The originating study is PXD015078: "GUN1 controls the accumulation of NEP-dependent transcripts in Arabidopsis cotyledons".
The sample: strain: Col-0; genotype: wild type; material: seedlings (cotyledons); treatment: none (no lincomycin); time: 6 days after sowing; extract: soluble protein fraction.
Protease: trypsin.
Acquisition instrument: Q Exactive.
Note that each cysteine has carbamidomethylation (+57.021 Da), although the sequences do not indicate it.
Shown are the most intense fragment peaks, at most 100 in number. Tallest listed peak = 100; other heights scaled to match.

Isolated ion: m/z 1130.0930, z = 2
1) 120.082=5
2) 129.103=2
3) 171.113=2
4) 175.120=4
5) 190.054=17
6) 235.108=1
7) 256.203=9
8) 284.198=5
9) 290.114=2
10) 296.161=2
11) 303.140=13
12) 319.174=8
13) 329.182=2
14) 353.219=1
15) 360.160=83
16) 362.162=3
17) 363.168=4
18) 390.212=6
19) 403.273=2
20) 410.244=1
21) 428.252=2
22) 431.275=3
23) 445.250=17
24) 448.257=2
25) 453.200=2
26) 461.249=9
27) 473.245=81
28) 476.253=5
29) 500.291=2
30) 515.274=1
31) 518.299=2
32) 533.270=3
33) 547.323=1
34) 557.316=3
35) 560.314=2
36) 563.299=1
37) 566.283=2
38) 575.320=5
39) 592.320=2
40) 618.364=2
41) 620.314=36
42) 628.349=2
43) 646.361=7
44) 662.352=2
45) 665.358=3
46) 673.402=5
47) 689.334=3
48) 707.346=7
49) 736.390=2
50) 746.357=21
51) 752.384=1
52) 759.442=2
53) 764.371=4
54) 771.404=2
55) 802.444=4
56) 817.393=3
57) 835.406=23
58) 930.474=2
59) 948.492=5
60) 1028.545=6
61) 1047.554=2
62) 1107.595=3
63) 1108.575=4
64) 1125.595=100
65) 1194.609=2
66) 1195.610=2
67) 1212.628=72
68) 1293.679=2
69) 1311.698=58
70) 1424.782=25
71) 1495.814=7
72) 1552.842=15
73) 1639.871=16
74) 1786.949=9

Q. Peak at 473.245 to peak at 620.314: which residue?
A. The distance between the peaks is 147.069, which fits the residue mass of phenylalanine (F), 147.068.

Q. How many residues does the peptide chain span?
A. Number of residues: 22.

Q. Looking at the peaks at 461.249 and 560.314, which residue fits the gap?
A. Peak-to-peak difference 99.065; matches valine (V), residue mass 99.068.

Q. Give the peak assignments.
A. 1125.595 (y11), 360.160 (b3), 473.245 (b4), 1212.628 (y12), 1311.698 (y13), 620.314 (b5), 1424.782 (y14), 835.406 (b8), 746.357 (b7-18), 445.250 (a4), 190.054 (b1), 1639.871 (y17), 1552.842 (y16), 303.140 (b2), 461.249 (y5), 1786.949 (y18), 319.174 (y3), 707.346 (b6), 1495.814 (y15), 1028.545 (y10), 390.212 (y4), 284.198 (internal LGI), 948.492 (b9), 673.402 (y7), 120.082 (imm F), 802.444 (y8), 764.371 (b7), 1108.575 (y11-17), 175.120 (y1), 363.168 (internal FSGA), 689.334 (b6-18), 665.358 (internal PPEELV), 817.393 (b8-18), 1107.595 (y11-18), 560.314 (y6), 1195.610 (y12-17), 1194.609 (y12-18), 566.283 (internal PPEEL), 329.182 (internal SGAI), 453.200 (internal PPEE), 171.113 (internal LG), 771.404 (b8-64), 592.320 (a5), 1047.554 (b10), 1293.679 (y13-18), 296.161 (b3-64), 930.474 (b9-18), 235.108 (internal FS), 563.299 (y11^2)

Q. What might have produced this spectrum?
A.
  [Acetyl]-M[Oxidation]LGIFSGAIVSPPEELVAAGSR, secure, 99%

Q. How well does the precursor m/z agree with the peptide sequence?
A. The m/z should be 1130.0881 in theory, so the error is +4.3 ppm.

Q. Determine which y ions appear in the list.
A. y1, y3, y4, y5, y6, y7, y8, y10, y11, y12, y13, y14, y15, y16, y17 and y18.

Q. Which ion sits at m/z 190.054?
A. For m/z 190.054, the assignment is b1: the first residue (M), charge 1+.